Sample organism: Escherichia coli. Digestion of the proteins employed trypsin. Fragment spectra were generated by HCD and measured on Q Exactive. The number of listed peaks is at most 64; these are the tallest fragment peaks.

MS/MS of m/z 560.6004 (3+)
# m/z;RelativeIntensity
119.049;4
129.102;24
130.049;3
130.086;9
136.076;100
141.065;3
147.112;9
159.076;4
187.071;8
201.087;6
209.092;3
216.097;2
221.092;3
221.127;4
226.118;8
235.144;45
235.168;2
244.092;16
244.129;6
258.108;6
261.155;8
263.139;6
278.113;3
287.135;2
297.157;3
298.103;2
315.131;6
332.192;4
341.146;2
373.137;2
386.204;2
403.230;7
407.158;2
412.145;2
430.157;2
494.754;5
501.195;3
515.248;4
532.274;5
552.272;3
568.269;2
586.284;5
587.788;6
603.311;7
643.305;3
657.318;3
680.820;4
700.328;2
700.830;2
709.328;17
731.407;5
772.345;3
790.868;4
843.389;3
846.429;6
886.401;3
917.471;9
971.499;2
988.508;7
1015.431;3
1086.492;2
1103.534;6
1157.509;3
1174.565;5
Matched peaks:
y1	147.112
y2	261.155
y3	332.192
y4	403.230
y5	532.274
y6	603.311
y7	731.407
y8	846.429
y9	917.471
y10	988.508
y10++	494.754
y11	1103.534
y11++	552.272
y12	1174.565
y12++	587.788
y14++	680.820
y15++	709.328
y16++	790.868
b2	263.139
y1-H2O	129.102
y1-NH3	130.086
y2-NH3	244.129
y4-NH3	386.204
y5-NH3	515.248
y6-NH3	586.284
y11-NH3	1086.492
y13-H2O++	643.305
y15-H2O++	700.328
y15-NH3++	700.830
a2	235.144
internal-GE-CO	159.076
internal-GE	187.071
internal-EA	201.087
internal-YG	221.092
internal-GGE	244.092
internal-GEA	258.108
internal-YGG	278.113
internal-GGEA	315.131
internal-GEAD	373.137
internal-YGGE	407.158
immonium Y	136.076
Ranking:
1) VYGGEADAADKAEAANK, 0.99
Molecular formula: C70H110N20O28; Mass error: -0.3 ppm; Bond coverage: 15 of 16; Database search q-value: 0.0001; Protein match: Fumarate reductase flavoprotein subunit (frdA, P00363); Position in protein: 580-596; Species: Escherichia coli; Observed mass: 1678.779 Da; Order taken from the database: G4-E5